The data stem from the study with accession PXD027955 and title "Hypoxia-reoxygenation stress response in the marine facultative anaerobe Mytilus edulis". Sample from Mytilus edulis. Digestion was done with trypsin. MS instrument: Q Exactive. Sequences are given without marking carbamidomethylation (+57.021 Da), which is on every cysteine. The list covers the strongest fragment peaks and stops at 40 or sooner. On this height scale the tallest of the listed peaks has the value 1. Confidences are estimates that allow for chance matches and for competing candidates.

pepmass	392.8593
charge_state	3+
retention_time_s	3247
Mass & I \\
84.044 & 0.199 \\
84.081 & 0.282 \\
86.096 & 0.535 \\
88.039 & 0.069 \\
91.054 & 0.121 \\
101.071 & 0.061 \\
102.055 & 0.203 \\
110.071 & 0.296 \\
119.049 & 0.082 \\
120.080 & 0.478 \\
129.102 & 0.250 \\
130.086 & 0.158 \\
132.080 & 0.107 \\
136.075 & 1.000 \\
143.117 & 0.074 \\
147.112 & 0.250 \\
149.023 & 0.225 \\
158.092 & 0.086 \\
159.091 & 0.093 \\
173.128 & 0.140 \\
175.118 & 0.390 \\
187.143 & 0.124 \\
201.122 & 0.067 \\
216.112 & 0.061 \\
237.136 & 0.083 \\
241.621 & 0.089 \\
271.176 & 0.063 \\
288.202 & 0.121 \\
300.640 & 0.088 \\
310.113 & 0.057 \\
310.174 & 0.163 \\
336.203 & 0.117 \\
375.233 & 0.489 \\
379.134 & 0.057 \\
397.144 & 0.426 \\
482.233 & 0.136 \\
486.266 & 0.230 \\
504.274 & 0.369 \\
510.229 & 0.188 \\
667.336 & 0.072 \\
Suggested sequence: DSHGIYESLR 99%
Formula: C50H77N15O18 | Precursor error: -0.9 ppm | Matched intensity: 63% | Cleavages seen: 6 of 9 | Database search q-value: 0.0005 | Observed mass: 1175.556 Da | Order not fixed by the main ion series: D1-G4
Annotated peaks: 175.12 -> y1; 288.20 -> y2; 375.23 -> y3; 504.27 -> y4; 667.34 -> y5; 397.14 -> b4; 510.23 -> b5; 158.09 -> y1-NH3; 271.18 -> y2-NH3; 486.27 -> y4-H2O; 379.13 -> b4-H2O; 88.04 -> a1; 482.23 -> a5; 173.13 -> internal-SL-CO; 201.12 -> internal-SL; 84.04 -> immonium E-H2O; 86.10 -> immonium L/I; 102.06 -> immonium E; 110.07 -> immonium H; 136.08 -> immonium Y